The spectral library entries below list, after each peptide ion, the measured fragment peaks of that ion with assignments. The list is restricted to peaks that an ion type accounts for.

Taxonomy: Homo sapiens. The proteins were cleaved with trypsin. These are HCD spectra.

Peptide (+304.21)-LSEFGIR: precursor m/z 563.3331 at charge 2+
120.080	59	imm. F
158.092	37	y1-17
175.118	100	y1
271.176	13	y2-17
288.202	5	y2
305.214	14	whole tag
318.181	3	internal FGI
328.197	14	y3-17
334.139	4	internal EFG
345.223	9	y3
390.303	10	a1
418.297	17	b1
421.170	10	internal SEFG
475.264	15	y4-17
487.319	4	b2-18
492.291	53	y4
505.328	15	b2
606.376	10	a3
616.359	4	b3-18
621.333	3	y5
634.371	36	b3
708.365	7	y6
753.445	3	a4
781.440	6	b4
838.460	23	b5
Reliability: almost certain

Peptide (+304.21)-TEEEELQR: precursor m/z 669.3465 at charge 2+
157.108	9	y1-18
158.092	35	y1-17
175.119	100	y1
286.150	17	y2-17
303.177	13	y2
305.213	24	whole tag
370.124	9	internal EEE-18
388.134	6	internal EEE
399.235	9	y3-17
406.262	10	b1
416.261	37	y3
535.303	19	b2
545.302	30	y4
636.353	6	a3
660.339	11	precursor-18^2+
664.345	35	b3
674.345	29	y5
765.392	9	a4
793.387	38	b4
803.386	23	y6
894.436	15	a5
922.431	66	b5
932.427	16	y7
1035.514	18	b6
Reliability: almost certain

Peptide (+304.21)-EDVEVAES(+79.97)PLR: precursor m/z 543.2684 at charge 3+
143.118	4	internal VA-28
158.092	3	y1-17
171.113	2	internal VA
173.091	3	internal AE-28
175.119	22	y1
183.149	5	internal PL-28
201.087	4	internal AE
201.123	5	internal VE-28
211.143	3	internal PL
229.117	2	internal VE
271.176	1	y2-17
288.202	4	y2
305.214	4	whole tag
367.244	2	y3-18
368.228	4	y3-17
376.670	2	y6^2+
385.255	25	y3
406.261	2	a1
434.255	11	b1
454.276	17	y4-98
531.273	2	b2-18
534.241	2	y4-18
549.282	100	b2
552.252	4	y4
583.318	34	y5-98
620.356	8	a3
648.350	46	b3
654.354	56	y6-98
663.284	3	y5-18
681.293	3	y5
749.397	9	a4
752.331	14	y6
753.422	26	y7-98
777.393	69	b4
851.398	6	y7
876.460	5	b5
882.464	9	y8-98
947.497	1	b6
962.429	2	y8-18
Reliability: almost certain

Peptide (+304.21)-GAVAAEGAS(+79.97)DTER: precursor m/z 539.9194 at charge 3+
143.081	6	internal AA
158.092	7	y1-17
159.076	2	internal EG-28
169.060	3	internal EG-18
173.092	9	internal AE-28
175.119	27	y1
187.071	3	internal EG
201.087	10	internal AE
203.102	2	internal TE-28
213.087	2	internal TE-18
231.097	2	internal TE
240.097	2	internal AEG-18
258.108	4	internal AEG
287.134	3	y2-17
295.132	4	y5-98^2+
304.161	7	y2
305.213	5	whole tag
330.650	5	y6-98^2+
359.161	5	y7-98^2+
362.235	13	b1
387.198	2	y3-18
388.182	2	y3-17
405.208	33	y3
405.277	15	a2
433.272	67	b2
504.345	15	a3
520.235	8	y4
532.340	100	b3
575.383	5	a4
589.256	23	y5-98
603.377	91	b4
646.420	3	a5
660.293	20	y6-98
674.414	29	b5
687.233	4	y5
717.313	71	y7-98
803.454	4	b6
815.290	6	y7
846.356	23	y8-98
860.477	2	b7
917.393	15	y9-98
926.323	2	y8-18
988.430	4	y10-98
Reliability: almost certain

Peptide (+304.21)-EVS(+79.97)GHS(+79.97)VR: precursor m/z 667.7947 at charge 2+
158.092	10	y1-17
175.119	68	y1
274.187	41	y2
343.208	26	y3-98
434.256	30	b1
480.267	16	y4-98
533.324	11	b2
537.287	29	y5-98
602.345	21	b3-98
618.805	100	precursor-98^2+
659.367	17	b4-98
Reliability: almost certain